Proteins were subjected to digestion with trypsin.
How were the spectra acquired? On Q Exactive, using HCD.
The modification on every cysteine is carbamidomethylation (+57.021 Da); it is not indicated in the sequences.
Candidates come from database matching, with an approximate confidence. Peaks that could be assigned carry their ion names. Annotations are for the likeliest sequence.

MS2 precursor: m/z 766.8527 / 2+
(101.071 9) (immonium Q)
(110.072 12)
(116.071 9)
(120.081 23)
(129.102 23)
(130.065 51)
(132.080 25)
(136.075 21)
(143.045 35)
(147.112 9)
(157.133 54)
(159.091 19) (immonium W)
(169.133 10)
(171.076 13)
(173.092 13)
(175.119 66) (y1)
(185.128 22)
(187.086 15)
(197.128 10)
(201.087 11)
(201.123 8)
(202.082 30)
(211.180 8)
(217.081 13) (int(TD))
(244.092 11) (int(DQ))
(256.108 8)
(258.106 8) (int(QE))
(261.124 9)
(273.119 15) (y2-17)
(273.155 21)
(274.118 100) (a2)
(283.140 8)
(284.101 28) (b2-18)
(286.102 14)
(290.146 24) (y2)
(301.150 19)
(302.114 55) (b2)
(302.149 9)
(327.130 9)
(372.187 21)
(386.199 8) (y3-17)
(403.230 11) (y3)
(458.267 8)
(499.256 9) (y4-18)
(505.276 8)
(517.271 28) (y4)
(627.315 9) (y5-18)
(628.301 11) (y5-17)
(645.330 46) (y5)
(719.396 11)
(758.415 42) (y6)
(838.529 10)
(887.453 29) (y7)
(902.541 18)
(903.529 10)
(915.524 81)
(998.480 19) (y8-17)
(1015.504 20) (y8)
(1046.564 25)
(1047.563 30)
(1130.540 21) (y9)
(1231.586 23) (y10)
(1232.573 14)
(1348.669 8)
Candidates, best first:
1) DWTDQEIQNLDR | very high
Calculated mass: 1531.6903 Da; Precursor error: +0.4 ppm; Share of listed intensity explained: 45%; Backbone bonds with an ion: 10 of 11; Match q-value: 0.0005